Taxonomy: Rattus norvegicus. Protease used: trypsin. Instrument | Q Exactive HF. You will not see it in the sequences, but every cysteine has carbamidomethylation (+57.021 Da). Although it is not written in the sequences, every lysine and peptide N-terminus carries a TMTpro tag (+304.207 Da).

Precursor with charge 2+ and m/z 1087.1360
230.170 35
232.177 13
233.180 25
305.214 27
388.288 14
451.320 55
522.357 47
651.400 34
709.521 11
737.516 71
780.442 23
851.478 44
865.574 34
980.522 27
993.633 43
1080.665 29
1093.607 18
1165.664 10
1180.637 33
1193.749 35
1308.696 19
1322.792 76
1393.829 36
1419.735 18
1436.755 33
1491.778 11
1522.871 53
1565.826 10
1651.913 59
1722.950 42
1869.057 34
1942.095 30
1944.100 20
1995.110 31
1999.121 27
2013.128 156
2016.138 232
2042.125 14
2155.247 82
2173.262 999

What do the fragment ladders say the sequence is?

The 2+ precursor ion, m/z 1087.1360, has neutral mass 2172.257 Da.

Starting from water plus a proton (19.018), the y series reads from the C-terminus:
y1 451.320: +432.302 = K(+304.21)
y2 522.357: +71.037 = A
y3 651.400: +129.043 = E
y4 780.442: +129.042 = E
y5 851.478: +71.036 = A
y6 980.522: +129.044 = E
y7 1093.607: +113.085 = L/I
y8 1180.637: +87.030 = S
y9 1308.696: +128.059 = Q
y10 1436.755: +128.059 = Q
Mass difference, last y ion to MH+: 736.51 = K(+304.21) with the terminal +304.21

b series (read from the N-terminus; start 1.007, a proton):
b1 737.516: +736.509 = K(+304.21) with the terminal +304.21
b2 865.574: +128.058 = Q
b3 993.633: +128.059 = Q
b4 1080.665: +87.032 = S
b5 1193.749: +113.084 = L/I
b6 1322.792: +129.043 = E
b7 1393.829: +71.037 = A
b8 1522.871: +129.042 = E
b9 1651.913: +129.042 = E
b10 1722.950: +71.037 = A
From the end of the b ladder to the whole peptide (MH+, less water): 432.30 = K(+304.21)

The spectrum matches KQQSLEAEEAK, whose calculated mass is 2172.257 Da. Note that the steps do not separate L from I.

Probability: 99%
Assigned peaks:
* 451.320 = y(1) +K
* 522.357 = y(2) +A
* 651.400 = y(3) +E
* 780.442 = y(4) +E
* 851.478 = y(5) +A
* 980.522 = y(6) +E
* 1093.607 = y(7) +L
* 1180.637 = y(8) +S
* 1308.696 = y(9) +Q
* 1436.755 = y(10) +Q
* 737.516 = b(1) +K
* 865.574 = b(2) +Q
* 993.633 = b(3) +Q
* 1080.665 = b(4) +S
* 1193.749 = b(5) +L
* 1322.792 = b(6) +E
* 1393.829 = b(7) +A
* 1522.871 = b(8) +E
* 1651.913 = b(9) +E
* 1722.950 = b(10) +A
* 1419.735 = y(10)-NH3
* 709.521 = a(1)
* 2173.262 = parent
* 305.214 = cleaved tag